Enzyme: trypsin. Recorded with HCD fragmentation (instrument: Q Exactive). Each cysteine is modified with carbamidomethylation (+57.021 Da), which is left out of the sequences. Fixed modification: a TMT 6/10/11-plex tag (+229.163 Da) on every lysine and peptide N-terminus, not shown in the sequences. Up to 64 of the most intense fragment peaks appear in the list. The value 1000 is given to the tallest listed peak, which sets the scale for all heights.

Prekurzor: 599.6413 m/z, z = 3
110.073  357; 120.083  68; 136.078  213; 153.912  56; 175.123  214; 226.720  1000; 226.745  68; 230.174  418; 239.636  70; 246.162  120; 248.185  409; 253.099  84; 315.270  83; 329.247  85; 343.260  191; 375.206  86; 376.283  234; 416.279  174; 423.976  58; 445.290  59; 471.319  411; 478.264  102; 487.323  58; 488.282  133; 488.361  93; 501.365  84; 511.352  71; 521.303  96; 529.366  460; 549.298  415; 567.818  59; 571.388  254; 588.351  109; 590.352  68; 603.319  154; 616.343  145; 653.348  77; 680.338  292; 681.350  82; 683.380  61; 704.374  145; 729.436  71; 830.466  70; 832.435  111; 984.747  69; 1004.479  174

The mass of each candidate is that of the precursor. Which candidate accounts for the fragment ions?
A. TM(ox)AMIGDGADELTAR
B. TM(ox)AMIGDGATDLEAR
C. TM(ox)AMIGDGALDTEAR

Option B, TM(ox)AMIGDGATDLEAR.

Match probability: 99%
Fragment matches:
cleaved tag: 230.174
b(3): 549.298
b(4): 680.338
y(1): 175.123
y(10): 1004.479
y(5): 603.319
b(4)-CH4SO: 616.343
y(6): 704.374
y(4): 488.282
y(2): 246.162
y(8): 832.435
b(2): 478.264
a(3): 521.303
y(3): 375.206
b(4) isotope: 681.350
b(5)-CH4SO: 729.436